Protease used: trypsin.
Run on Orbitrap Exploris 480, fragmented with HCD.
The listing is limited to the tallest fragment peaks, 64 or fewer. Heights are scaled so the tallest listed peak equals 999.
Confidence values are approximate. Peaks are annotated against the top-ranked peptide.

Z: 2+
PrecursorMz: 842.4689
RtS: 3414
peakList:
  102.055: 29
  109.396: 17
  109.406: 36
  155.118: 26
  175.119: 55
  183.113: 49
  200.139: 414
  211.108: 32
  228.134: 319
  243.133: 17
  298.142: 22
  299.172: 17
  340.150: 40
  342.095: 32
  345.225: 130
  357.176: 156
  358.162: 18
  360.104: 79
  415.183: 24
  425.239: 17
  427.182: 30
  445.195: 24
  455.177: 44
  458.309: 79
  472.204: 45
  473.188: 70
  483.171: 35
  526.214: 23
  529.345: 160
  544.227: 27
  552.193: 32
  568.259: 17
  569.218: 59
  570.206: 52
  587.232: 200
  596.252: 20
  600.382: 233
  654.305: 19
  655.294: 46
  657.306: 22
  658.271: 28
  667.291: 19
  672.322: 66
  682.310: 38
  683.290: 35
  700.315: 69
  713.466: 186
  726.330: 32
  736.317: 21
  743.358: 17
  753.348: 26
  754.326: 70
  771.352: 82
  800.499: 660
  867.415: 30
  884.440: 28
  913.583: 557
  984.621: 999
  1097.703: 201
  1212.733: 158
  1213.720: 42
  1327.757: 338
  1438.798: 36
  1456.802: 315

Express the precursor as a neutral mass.
Result 1682.923 Da; calc: (m/z − 1.00728) × 2.

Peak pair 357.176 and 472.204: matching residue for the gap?
That is a gap of 115.028, so it matches aspartate (D) (residue mass 115.027).

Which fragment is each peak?
y1 +R at 175.119 | y3 +GI at 345.225 | y4 +L at 458.309 | y5 +A at 529.345 | y6 +A at 600.382 | y7 +L at 713.466 | y8 +S at 800.499 | y9 +L at 913.583 | y10 +A at 984.621 | y11 +I at 1097.703 | y12 +D at 1212.733 | y13 +D at 1327.757 | y14 +E at 1456.802 | b2 +NL at 228.134 | b3 +E at 357.176 | b4 +D at 472.204 | b5 +D at 587.232 | b6 +I at 700.315 | b7 +A at 771.352 | b8 +L at 884.440 | y14-H2O at 1438.798 | b2-NH3 at 211.108 | b3-NH3 at 340.150 | b4-NH3 at 455.177 | b5-H2O at 569.218 | b5-NH3 at 570.206 | b6-H2O at 682.310 | b6-NH3 at 683.290 | b7-H2O at 753.348 | b7-NH3 at 754.326 | b8-NH3 at 867.415 | a2 at 200.139 | a6 at 672.322 | a7 at 743.358 | int. LE at 243.133 | int. EDD-H2O at 342.095 | int. LED at 358.162 | int. EDD at 360.104 | int. DDIA at 415.183 | int. LEDD at 473.188 | immonium E at 102.055

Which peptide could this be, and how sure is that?
1. NLEDDIALSLAALGIR, probability 99%

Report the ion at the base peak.
The m/z 984.621 peak is y10, meaning the last 10 residues (ALSLAALGIR), charge 1+.

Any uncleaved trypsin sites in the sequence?
No, none.